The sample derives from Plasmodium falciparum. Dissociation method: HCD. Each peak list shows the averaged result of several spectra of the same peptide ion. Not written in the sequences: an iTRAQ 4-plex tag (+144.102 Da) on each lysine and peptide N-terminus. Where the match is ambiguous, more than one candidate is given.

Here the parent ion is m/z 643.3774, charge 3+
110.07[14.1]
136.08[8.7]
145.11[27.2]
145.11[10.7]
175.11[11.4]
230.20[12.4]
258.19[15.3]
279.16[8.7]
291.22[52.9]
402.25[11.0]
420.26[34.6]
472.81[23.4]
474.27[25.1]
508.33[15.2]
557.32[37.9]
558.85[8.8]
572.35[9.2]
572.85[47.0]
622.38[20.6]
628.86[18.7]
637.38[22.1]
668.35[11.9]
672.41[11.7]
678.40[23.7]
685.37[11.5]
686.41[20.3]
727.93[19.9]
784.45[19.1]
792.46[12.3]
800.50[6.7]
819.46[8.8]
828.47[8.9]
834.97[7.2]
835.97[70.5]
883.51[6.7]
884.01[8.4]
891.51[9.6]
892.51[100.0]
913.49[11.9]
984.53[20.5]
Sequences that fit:
  LSEVVKAEVQHEK, confident
Modifications: only the fixed ones | Calculated monoisotopic mass: 1927.1104 Da | Share of listed intensity explained: 77% | Bond coverage: 12 of 12
Interpreted peaks: {"y12++": 835.97, "y1": 291.22, "b8++": 572.85, "y3": 557.32, "y2": 420.26, "cleaved tag": 145.11, "b3": 474.27, "y9++": 678.40, "b6++": 472.81, "parent-H2O+++": 637.38, "b9++": 622.38, "y7": 984.53, "b10++": 686.41, "y10++": 727.93, "y5": 784.45, "y8++": 628.86, "b1": 258.19, "b7++": 508.33, "H immonium": 110.07, "a1": 230.20, "y11++": 792.46, "y4-NH3": 668.35, "y6": 913.49, "b5": 672.41, "y4": 685.37, "y2-H2O": 402.25, "int. VKAE": 572.35, "b12++": 819.46, "y3++": 279.16}